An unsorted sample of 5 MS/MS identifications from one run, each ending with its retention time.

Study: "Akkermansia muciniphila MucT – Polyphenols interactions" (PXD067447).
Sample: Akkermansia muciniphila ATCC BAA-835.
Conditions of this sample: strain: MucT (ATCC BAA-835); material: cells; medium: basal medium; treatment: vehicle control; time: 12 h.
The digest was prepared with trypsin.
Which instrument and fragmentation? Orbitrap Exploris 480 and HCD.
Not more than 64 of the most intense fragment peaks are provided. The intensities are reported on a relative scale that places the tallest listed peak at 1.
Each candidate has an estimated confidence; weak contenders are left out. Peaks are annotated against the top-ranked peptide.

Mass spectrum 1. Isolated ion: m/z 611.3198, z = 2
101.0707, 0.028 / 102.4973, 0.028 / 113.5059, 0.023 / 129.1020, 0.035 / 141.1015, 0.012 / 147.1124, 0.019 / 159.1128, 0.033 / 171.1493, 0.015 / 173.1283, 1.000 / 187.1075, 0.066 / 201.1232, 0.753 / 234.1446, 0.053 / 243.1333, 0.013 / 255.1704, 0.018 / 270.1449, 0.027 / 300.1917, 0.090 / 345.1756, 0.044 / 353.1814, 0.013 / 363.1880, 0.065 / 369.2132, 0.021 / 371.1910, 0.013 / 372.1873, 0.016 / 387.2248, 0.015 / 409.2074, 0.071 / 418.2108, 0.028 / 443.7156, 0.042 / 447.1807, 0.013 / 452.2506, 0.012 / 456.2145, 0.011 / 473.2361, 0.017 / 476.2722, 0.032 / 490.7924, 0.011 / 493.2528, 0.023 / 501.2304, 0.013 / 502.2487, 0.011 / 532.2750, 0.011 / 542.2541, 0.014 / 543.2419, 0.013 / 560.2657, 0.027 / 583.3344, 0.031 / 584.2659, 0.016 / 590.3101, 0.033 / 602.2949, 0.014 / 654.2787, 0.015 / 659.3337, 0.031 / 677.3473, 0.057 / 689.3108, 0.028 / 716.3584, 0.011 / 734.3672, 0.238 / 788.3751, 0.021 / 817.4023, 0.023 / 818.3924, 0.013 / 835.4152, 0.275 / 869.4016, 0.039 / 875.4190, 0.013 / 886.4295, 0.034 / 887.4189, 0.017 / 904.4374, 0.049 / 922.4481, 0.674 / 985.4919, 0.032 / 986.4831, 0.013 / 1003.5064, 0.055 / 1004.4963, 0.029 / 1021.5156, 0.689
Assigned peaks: y1 = 147.11; y2 = 234.14; y3 = 363.19; y4 = 476.27; y5 = 590.31; y6 = 677.35; y7 = 734.37; y8 = 835.42; y8++ = 418.21; y9 = 922.45; y10 = 1021.52; b2 = 201.12; b3 = 300.19; b4 = 387.22; y1-H2O = 129.10; y3-H2O = 345.18; y6-H2O = 659.33; y7-H2O = 716.36; y8-H2O = 817.40; y8-NH3 = 818.39; y8-H2O++ = 409.21; y9-H2O = 904.44; y10-H2O = 1003.51; y10-NH3 = 1004.50; b4-H2O = 369.21; a2 = 173.13; VS-CO internal = 159.11; VS internal = 187.11; IE internal = 243.13; GSNI internal = 372.19
Possible sequences:
- TVVSTGSNIESK (confidence 0.99)
Elution time: 11.5 minutes

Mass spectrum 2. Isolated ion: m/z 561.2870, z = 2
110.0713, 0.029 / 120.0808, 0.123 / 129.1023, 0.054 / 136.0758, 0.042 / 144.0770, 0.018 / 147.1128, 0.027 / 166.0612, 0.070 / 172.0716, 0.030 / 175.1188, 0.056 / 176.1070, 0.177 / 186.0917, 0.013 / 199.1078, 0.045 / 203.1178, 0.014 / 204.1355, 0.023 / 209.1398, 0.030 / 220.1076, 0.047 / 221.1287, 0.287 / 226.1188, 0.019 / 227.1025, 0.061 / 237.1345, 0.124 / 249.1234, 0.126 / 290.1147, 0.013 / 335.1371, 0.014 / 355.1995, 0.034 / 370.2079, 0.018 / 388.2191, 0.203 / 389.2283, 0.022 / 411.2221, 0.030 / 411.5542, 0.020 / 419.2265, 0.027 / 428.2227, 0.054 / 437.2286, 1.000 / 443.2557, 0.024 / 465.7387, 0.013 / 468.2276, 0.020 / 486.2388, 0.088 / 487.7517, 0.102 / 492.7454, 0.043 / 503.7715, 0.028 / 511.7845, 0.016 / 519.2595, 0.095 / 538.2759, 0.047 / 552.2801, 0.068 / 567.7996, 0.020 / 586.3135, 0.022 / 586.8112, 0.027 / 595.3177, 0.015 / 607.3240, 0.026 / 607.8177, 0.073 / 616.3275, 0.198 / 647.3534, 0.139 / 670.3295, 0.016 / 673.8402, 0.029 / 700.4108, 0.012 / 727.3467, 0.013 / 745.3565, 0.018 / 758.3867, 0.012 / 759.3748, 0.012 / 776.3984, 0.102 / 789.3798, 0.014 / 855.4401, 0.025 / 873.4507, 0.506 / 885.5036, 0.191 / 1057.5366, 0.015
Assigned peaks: y1 = 147.11; y2 = 204.14; y4 = 388.22; y5 = 519.26; y6 = 647.35; y7 = 776.40; y8 = 873.45; y8++ = 437.23; y9++ = 487.75; b2 = 249.12; y1-H2O = 129.10; y4-H2O = 370.21; y7-H2O = 758.39; y7-NH3 = 759.37; y8-H2O = 855.44; y8-H2O++ = 428.22; a2 = 221.13; precursor-H2O++ = 552.28; TP internal = 199.11; PE internal = 227.10; PEK internal = 355.20; PEKM internal = 486.24; imm F = 120.08
Possible sequences:
- FTPEKMPSGK (confidence 0.99)
Elution time: 12.1 minutes

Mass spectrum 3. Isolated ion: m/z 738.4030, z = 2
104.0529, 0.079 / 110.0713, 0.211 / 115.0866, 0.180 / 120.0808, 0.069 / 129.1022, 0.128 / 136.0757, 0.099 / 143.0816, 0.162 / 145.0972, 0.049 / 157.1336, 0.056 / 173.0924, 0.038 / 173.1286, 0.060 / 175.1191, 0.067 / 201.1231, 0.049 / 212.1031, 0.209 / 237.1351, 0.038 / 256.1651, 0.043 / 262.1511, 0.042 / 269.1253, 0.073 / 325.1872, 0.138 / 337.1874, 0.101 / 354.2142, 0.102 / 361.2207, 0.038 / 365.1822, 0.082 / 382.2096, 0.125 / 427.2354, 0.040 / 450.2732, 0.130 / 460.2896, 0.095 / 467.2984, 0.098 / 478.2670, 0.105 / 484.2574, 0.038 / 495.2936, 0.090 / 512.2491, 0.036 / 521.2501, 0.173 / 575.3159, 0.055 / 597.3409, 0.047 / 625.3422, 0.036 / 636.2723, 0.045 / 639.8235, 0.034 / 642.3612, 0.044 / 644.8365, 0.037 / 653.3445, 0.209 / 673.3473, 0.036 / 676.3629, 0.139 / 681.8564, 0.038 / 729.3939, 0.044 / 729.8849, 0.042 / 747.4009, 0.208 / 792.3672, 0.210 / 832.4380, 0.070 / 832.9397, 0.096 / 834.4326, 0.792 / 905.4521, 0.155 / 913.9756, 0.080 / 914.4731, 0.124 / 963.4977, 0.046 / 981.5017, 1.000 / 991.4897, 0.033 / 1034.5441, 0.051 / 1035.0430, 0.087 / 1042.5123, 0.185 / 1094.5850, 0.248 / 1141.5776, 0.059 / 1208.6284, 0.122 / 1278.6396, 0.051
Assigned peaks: y1 = 175.12; y2 = 262.15; y3 = 361.22; y4 = 460.29; y5 = 575.32; y6 = 676.36; y7 = 747.40; y8 = 834.43; y9 = 981.50; y10 = 1094.59; y11 = 1208.63; y12++ = 653.34; y13++ = 681.86; b4 = 382.21; b5 = 495.29; b6 = 642.36; b7 = 729.39; y9-H2O = 963.50; y12-NH3++ = 644.84; y13-NH3++ = 673.35; b4-NH3 = 365.18; b5-NH3 = 478.27; a4 = 354.21; a5 = 467.30; precursor-NH3++ = 729.88; AT-CO internal = 145.10; AT internal = 173.09; PN internal = 212.10; GPN internal = 269.13; PNL internal = 325.19; imm F = 120.08
Possible sequences:
- LGPNLFSATDVVSR (confidence 0.90)
Probable second peptide in the scan: AALSSMEEAEHFNSLGALYGKTVHVHLGVDTGMGR, charge 5, m/z 737.77; its peaks: b2 = 143.08; b3 = 256.17; y5 = 521.25; y8 = 792.37; y9 = 905.45; y10 = 1042.51; y11 = 1141.58; y12 = 1278.64
Elution time: 34.3 minutes

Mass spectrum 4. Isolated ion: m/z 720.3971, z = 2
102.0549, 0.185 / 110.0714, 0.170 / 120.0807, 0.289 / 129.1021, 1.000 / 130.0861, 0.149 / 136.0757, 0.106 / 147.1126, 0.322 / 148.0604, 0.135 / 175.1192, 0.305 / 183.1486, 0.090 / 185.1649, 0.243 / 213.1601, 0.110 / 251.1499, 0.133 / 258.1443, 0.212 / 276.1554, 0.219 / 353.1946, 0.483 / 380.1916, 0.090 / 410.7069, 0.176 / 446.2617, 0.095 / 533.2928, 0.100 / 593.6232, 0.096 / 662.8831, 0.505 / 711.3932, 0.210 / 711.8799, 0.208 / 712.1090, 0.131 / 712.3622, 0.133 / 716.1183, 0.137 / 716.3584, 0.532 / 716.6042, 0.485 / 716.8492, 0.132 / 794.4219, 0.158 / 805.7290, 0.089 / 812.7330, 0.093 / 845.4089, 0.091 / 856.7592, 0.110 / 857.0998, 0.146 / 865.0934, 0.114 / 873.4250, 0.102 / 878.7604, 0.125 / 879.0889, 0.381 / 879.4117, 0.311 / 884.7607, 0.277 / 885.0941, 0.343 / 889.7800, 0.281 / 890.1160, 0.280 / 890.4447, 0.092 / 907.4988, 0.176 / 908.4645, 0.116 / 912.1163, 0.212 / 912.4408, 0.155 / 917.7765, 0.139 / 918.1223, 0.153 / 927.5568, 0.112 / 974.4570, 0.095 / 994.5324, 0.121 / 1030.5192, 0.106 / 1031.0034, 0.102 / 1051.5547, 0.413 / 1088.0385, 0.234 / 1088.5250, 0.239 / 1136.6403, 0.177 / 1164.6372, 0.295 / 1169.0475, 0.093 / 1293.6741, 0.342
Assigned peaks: y1 = 147.11; y2 = 276.16; y4 = 446.26; y5 = 533.29; y9 = 927.56; y13++ = 662.88; b8 = 794.42; b9 = 907.50; b10 = 994.53; b11 = 1051.55; b12 = 1164.64; b13 = 1293.67; y1-H2O = 129.10; y1-NH3 = 130.09; y2-H2O = 258.14; a12 = 1136.64; precursor-H2O++ = 711.39; precursor-NH3++ = 711.88; imm E = 102.05
Possible sequences:
- DSGPRPIALSGLEK (confidence 0.99)
Elution time: 25.1 minutes

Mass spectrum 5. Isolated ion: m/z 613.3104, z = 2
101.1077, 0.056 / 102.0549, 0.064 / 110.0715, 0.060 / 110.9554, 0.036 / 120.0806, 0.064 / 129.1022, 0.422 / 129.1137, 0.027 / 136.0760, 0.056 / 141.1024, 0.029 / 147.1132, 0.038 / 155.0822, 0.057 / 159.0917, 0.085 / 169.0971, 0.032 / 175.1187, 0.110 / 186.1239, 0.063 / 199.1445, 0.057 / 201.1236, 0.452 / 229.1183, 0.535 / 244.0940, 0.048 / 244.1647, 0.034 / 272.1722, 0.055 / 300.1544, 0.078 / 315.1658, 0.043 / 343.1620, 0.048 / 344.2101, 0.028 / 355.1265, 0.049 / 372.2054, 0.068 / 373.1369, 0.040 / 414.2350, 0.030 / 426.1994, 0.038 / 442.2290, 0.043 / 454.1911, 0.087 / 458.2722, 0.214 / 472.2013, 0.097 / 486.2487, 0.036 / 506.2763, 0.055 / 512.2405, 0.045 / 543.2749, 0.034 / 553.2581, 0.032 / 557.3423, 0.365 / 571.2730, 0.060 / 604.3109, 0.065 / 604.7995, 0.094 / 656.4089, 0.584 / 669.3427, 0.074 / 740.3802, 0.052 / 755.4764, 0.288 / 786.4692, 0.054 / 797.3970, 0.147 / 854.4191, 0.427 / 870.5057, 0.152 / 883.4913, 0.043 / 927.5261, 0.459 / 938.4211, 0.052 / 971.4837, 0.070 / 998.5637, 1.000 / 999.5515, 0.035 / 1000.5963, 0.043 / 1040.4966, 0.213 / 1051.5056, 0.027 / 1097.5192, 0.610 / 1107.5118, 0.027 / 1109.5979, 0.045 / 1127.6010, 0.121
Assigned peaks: y1 = 175.12; y4 = 506.28; y5 = 669.34; y6 = 740.38; y7 = 797.40; y8 = 854.42; y9 = 1040.50; y10 = 1097.52; b2 = 186.12; b3 = 372.21; b5 = 486.25; b9 = 938.42; b10 = 1051.51; y9-NH3++ = 512.24; b2-NH3 = 169.10; a1 = 101.11; a3 = 344.21; precursor-H2O++ = 604.31; precursor-NH3++ = 604.80; imm R = 129.11; imm Y = 136.08; imm W = 159.09
Possible sequences:
- KGWGGAYSMIR (confidence 0.99)
Elution time: 25.2 minutes